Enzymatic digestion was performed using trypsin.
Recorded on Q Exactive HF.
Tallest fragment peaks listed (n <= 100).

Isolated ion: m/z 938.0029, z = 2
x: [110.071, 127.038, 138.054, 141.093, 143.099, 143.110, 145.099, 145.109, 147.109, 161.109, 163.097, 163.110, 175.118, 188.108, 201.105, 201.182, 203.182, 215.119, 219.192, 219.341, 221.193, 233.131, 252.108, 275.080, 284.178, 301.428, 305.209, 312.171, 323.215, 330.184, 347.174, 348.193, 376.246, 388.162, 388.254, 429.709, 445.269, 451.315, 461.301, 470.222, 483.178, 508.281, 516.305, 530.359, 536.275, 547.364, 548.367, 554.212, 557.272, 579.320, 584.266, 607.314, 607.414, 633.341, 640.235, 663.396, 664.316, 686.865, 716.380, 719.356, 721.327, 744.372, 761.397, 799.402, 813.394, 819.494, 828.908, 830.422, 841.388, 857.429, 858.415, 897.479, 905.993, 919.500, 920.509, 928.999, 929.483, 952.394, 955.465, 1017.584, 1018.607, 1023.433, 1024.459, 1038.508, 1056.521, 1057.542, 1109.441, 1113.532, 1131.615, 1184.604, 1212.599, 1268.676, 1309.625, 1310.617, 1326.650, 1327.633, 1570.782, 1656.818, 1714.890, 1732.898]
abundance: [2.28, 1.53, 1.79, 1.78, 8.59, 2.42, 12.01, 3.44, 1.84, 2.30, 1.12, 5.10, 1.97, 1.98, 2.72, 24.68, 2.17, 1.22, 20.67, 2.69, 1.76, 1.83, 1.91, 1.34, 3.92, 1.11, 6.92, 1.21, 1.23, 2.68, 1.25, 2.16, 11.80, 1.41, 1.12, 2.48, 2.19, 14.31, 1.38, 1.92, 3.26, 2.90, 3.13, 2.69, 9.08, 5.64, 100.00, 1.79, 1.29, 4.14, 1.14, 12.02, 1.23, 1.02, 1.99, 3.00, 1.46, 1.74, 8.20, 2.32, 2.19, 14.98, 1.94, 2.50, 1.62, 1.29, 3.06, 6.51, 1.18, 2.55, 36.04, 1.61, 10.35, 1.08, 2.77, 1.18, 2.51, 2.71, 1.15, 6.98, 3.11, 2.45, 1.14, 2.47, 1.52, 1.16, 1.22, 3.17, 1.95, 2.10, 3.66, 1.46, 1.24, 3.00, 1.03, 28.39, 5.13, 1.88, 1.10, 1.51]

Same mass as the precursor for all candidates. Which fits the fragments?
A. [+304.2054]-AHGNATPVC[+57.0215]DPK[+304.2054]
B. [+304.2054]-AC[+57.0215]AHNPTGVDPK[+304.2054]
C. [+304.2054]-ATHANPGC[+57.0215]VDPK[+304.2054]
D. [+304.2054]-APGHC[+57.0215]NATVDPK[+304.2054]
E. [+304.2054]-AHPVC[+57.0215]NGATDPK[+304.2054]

The answer is B.

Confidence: very strong, 99%
Annotated peaks: 548.367 y2; 858.415 b5; 1327.633 b10; 744.372 b4; 451.315 y1; 607.314 b3; 376.246 b1; 536.275 b2; 716.380 a4; 1017.584 y7; 305.209 cleaved tag; 830.422 a5; 579.320 a3; 1212.599 b9; 1113.532 b8; 1310.617 b10-NH3; 663.396 y3; 508.281 a2; 530.359 y2-H2O; 929.483 p-NH3++; 1038.508 b7-H2O; 110.071 H immonium; 1184.604 a9; 1131.615 y8; 470.222 int(PTGVD); 252.108 int(HN); 1056.521 b7; 664.316 b10++; 1268.676 y9; 819.494 y5; 557.272 b8++; 1309.625 b10-H2O; 841.388 b5-NH3; 928.999 p-H2O++; 955.465 b6